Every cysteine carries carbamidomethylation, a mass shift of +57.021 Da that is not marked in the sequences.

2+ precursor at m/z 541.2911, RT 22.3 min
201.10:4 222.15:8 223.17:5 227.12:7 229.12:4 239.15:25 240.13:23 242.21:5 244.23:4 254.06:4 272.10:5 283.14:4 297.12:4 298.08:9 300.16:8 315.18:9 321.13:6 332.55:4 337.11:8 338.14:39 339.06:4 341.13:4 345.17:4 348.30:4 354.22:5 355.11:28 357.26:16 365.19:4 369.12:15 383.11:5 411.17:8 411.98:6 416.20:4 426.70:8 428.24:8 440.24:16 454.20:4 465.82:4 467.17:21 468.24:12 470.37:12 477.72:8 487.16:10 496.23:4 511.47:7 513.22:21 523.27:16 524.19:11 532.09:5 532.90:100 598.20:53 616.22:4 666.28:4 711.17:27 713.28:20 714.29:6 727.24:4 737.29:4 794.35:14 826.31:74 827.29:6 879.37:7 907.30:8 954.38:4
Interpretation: (pyro)-QTRPEAAGLR
Match probability: 98%
PTMs: cyclisation to pyroglutamate on the N-terminus
Molecular formula: C45H76N16O15
Monoisotopic mass: 1080.5676 Da
Bonds covered: 7 of 9
Order not fixed by the main ion series: Q1-R3
Annotation:
y3	345.17
y4	416.20
y5	487.16
y6	616.22
y7	713.28
y7^2+	357.26
b3	369.12
b5^2+	298.08
b6	666.28
b7	737.29
b8	794.35
b9	907.30
a3	341.13
y7 iso1	714.29

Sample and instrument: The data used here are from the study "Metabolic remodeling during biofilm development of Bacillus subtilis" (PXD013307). This sample is of Bacillus subtilis subsp. subtilis NCIB 3610 = ATCC 6051 = DSM 10 origin. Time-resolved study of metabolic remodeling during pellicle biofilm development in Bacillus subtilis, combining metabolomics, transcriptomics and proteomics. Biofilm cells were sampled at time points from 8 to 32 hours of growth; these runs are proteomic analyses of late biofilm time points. Sample conditions: strain: NCIB 3610; material: pellicle biofilm cells; time: 28 h. Digested with trypsin. Which fragmentation method? HCD. Low-resolution MS/MS; allow 0.5 m/z on fragment masses.